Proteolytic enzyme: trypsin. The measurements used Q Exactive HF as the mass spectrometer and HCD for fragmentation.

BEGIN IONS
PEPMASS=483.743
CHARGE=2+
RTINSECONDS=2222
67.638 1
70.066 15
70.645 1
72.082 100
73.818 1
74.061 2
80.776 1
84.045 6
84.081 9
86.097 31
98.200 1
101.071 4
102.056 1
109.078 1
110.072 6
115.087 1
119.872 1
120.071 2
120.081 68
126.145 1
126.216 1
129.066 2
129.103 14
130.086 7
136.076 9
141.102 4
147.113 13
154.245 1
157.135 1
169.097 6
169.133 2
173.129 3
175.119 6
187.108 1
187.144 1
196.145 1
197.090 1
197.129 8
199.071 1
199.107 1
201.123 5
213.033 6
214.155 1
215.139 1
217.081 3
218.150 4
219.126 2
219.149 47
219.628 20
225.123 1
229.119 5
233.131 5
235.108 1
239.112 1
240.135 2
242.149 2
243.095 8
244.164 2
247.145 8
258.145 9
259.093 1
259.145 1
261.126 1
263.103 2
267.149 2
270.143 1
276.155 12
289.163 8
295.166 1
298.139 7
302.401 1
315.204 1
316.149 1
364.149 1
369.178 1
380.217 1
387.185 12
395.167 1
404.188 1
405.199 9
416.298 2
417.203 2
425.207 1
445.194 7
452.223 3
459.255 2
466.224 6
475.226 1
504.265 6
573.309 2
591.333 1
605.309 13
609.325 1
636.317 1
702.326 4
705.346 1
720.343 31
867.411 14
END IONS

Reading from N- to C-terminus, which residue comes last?
Residue: lysine (K).

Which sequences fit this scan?
VFDTVEEK
Reliability: very high
Other contenders: nothing close

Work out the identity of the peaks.
147.113 y1+, 276.155 y2+, 405.199 y3+, 504.265 y4+, 605.309 y5+, 720.343 y6+, 867.411 y7+, 247.145 b2+, 129.103 y1-H2O+, 130.086 y1-NH3+, 258.145 y2-H2O+, 387.185 y3-H2O+, 702.326 y6-H2O+, 425.207 y7-H2O++, 219.149 a2+, 475.226 precursor-NH3++, 173.129 internal-TV-CO, 199.071 internal-DT-H2O, 201.123 internal-TV, 217.081 internal-DT, 229.119 internal-VE, 235.108 internal-FD-CO, 259.093 internal-EE, 263.103 internal-FD, 298.139 internal-DTV-H2O, 316.149 internal-DTV, 364.149 internal-FDT, 445.194 internal-DTVE, 72.082 V immonium, 74.061 T immonium, 84.045 E-H2O immonium, 84.081 K-NH3 immonium, 102.056 E immonium, 120.081 F immonium

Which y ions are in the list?
y1, y2, y3, y4, y5, y6 and y7.

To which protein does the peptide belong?
Receptor expression-enhancing protein (CG8331-RD, F0JAH0), residues 53 to 60 (not unique: other genes encoding it, 1).

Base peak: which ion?
The ion V immonium accounts for m/z 72.082: the immonium ion of valine.